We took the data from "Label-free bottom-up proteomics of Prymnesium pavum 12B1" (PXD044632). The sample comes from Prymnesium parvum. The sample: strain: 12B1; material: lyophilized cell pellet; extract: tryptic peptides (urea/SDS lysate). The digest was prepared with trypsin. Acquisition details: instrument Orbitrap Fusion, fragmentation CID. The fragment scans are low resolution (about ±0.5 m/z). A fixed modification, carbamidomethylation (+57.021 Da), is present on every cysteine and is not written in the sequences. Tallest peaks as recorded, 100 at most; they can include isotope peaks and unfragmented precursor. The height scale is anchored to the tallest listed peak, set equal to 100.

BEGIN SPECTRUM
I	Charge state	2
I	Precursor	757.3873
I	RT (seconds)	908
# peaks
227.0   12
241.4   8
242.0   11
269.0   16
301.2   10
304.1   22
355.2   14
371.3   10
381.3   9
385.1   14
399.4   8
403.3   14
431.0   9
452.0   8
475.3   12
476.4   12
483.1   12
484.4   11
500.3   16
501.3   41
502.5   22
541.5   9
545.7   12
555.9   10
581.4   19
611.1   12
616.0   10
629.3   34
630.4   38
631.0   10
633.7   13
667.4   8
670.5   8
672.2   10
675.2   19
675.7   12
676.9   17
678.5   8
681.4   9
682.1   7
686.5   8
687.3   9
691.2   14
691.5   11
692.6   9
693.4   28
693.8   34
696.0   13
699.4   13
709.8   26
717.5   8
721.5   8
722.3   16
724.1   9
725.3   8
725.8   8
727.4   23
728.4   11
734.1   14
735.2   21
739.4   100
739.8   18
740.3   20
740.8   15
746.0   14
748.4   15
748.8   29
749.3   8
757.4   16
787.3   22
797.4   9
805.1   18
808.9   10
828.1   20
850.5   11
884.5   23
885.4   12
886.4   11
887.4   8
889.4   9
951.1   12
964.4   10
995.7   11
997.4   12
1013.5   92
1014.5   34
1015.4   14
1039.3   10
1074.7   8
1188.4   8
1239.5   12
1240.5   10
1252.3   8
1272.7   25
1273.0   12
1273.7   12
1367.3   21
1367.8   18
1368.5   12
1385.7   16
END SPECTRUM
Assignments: 501.3 -> y4; 630.4 -> y5; 727.4 -> y6; 1014.5 -> y9; 1272.7 -> y11; 1385.7 -> y12; 693.8 -> y12++; 371.3 -> b3; 500.3 -> b4; 686.5 -> b6; 787.3 -> b7; 884.5 -> b8; 1013.5 -> b9; 1239.5 -> b11; 748.4 -> parent-H2O++; 728.4 -> y6 isotope; 885.4 -> b8 isotope; 1015.4 -> y9 isotope; 1240.5 -> b11 isotope
First choice: KLEEGETPEPEKK, probability 0.98
Modified residues: none | Mass error: -4.7 ppm | Bonds covered: 9 of 12 | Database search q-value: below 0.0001 | Protein: 40S ribosomal protein S8 (AB1Y20_020373, A0AB34JWR5) | Taxon: Prymnesium parvum | Neutral mass: 1512.760 Da | Order not shown by the fragments: G5-E6, P10-E11